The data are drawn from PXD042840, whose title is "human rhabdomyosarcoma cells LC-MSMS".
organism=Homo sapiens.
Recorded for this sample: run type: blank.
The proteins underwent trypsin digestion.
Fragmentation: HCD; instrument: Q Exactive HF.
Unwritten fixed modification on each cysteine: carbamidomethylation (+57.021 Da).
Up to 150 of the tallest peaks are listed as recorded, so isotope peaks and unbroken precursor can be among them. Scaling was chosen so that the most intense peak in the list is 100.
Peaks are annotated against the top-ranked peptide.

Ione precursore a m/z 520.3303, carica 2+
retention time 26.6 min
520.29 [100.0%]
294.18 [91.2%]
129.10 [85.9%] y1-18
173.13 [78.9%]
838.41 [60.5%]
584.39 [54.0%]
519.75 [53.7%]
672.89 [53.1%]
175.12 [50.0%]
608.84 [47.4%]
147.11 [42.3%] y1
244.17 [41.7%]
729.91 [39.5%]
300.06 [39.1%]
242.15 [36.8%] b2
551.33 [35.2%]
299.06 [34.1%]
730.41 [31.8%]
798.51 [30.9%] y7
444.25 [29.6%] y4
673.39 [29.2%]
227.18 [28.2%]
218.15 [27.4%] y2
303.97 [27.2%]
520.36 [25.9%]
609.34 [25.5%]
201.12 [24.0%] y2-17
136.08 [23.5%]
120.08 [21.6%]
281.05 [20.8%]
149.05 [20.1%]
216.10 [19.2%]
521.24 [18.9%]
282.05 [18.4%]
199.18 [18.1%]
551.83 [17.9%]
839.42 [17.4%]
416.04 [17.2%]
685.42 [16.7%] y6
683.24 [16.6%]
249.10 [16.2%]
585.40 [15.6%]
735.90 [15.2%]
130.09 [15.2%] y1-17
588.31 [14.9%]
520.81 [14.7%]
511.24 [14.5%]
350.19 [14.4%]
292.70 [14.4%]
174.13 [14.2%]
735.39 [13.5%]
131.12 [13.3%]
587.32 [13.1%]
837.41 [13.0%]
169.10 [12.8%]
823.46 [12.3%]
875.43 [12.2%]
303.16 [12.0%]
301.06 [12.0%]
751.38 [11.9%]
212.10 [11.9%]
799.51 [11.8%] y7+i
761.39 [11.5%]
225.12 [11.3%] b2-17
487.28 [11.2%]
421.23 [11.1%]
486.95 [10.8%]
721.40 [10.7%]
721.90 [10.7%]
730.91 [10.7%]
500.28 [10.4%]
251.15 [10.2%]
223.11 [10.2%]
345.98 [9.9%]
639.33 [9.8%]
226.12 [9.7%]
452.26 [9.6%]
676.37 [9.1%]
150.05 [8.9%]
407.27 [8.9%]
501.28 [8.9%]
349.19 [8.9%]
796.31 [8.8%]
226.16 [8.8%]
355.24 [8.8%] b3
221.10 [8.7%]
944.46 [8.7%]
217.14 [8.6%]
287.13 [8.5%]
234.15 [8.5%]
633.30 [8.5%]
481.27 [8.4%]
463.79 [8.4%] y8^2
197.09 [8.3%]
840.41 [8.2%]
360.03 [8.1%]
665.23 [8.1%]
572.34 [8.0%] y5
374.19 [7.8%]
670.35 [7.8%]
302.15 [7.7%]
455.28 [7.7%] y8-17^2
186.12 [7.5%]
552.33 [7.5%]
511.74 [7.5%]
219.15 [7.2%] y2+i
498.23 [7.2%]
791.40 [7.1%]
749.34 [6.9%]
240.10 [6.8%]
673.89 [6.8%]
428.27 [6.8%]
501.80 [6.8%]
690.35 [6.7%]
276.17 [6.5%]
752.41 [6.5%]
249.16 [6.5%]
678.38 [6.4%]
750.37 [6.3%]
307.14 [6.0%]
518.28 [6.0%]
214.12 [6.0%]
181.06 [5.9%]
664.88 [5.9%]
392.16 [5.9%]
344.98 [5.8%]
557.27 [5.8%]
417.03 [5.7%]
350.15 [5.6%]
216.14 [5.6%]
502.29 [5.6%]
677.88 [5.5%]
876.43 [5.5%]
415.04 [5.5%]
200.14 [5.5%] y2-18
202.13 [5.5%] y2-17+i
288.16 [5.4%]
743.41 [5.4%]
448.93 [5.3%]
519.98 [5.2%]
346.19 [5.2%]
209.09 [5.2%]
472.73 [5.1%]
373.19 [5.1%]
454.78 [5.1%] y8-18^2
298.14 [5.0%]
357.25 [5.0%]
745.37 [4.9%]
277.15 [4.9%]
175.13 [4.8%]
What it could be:
1) LQILKPEAK | 90%
Modified residues: none
Molecular formula: C48H86N12O13
Error: +2.2 ppm
Explained intensity: 16%
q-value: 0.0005
Protein's organism: Homo sapiens
Stretches of unproven order: P6-E7